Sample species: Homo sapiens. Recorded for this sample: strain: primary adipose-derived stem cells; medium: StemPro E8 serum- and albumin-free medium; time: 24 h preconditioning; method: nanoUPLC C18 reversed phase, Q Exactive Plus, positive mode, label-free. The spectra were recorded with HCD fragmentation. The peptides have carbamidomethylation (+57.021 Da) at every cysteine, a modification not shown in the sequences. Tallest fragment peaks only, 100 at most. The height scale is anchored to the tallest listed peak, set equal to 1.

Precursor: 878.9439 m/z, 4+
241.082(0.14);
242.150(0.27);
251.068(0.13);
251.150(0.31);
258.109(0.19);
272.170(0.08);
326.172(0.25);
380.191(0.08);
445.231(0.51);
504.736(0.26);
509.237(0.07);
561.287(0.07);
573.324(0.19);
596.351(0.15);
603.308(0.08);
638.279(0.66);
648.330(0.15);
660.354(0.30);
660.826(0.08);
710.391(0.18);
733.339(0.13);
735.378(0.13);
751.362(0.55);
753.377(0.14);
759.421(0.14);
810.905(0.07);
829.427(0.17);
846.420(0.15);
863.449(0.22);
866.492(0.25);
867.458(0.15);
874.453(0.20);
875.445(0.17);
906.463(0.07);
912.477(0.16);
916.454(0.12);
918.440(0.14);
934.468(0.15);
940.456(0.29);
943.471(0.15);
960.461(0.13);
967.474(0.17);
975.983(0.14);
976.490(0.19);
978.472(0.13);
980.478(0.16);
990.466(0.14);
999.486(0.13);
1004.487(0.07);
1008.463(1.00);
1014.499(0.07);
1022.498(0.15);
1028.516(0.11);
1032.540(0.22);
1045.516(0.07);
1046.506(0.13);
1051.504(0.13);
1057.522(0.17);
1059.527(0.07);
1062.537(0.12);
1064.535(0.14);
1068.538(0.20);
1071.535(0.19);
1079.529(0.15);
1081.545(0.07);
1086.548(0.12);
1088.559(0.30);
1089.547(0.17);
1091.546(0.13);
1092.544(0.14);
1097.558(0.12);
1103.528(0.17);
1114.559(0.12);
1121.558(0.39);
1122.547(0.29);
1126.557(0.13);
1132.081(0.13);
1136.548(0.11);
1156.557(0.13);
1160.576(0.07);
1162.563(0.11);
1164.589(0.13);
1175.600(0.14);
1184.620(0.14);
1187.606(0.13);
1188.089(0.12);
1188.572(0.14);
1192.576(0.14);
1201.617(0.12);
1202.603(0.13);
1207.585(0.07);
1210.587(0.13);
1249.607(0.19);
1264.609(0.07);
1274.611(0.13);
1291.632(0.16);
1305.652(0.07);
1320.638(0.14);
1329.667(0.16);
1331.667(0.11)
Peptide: LHEEEIQELQAQIQEQHVQIDVDVSKPDLT isolated at M+1 [leaning]
Identified fragments: 242.150 = int IQ, 251.150 = b2, 258.109 = int QE, 326.172 = int PDL, 380.191 = b3, 445.231 = y4, 504.736 = b8^2, 509.237 = b4, 561.287 = b9^2, 573.324 = y5, 638.279 = b5, 660.354 = y6, 660.826 = b11^2, 733.339 = b6-H2O, 751.362 = b6, 759.421 = y7, 874.453 = y8, 918.440 = b23^3, 967.474 = y17-NH3^2, 975.983 = y17^2, 976.490 = y17^2+i, 980.478 = b25^3, 990.466 = b8-H2O, 1008.463 = b8, 1032.540 = y18^2, 1071.535 = y10-NH3, 1088.559 = y10, 1103.528 = b9-H2O, 1121.558 = b9, 1132.081 = y20^2, 1184.620 = y11-NH3, 1187.606 = y21-NH3^2, 1201.617 = y11, 1249.607 = b10, 1320.638 = b11, 1329.667 = y12